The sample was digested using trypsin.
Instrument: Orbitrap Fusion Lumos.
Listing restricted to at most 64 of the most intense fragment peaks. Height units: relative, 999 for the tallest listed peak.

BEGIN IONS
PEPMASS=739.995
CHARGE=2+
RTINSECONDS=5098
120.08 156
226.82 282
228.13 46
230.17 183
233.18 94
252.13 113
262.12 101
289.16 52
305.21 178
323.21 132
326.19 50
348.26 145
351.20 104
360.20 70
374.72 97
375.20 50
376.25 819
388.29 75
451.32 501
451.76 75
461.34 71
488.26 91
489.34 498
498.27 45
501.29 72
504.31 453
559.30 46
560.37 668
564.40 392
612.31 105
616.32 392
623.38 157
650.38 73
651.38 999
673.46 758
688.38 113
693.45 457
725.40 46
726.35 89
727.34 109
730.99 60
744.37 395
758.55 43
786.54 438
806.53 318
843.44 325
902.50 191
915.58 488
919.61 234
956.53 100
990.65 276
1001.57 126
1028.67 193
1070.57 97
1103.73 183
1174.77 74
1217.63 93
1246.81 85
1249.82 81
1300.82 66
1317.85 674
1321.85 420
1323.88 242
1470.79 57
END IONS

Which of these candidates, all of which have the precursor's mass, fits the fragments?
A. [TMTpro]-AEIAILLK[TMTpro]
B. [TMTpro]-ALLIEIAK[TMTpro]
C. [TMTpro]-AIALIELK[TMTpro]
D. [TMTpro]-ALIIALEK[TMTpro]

C, [TMTpro]-AIALIELK[TMTpro]. b and y ions that find a matching peak: 6 for A, 6 for B, 14 for C and 8 for D.

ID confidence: 0.99
Labelled peaks: intact tag = 305.21, a1 = 348.26, b1 = 376.25, y1 = 451.32, a2 = 461.34, b2 = 489.34, b3 = 560.37, y2 = 564.40, b4 = 673.46, y3 = 693.45, p-H2O²⁺ = 730.99, a5 = 758.55, b5 = 786.54, y4 = 806.53, b6 = 915.58, y5 = 919.61, y6 = 990.65, b7 = 1028.67, y7 = 1103.73
Probable second peptide in the scan: [TMTpro]-AQFPPGVFNLVQGAGAAGGR (3+), giving y3 = 289.16, y4 = 360.20, y6 = 488.26, b2 = 504.31, y7 = 559.30, y8 = 616.32, b3 = 651.38, y9 = 744.37, y10 = 843.44, b6 = 902.50, y11 = 956.53, b7 = 1001.57, y12 = 1070.57, y16 = 1470.79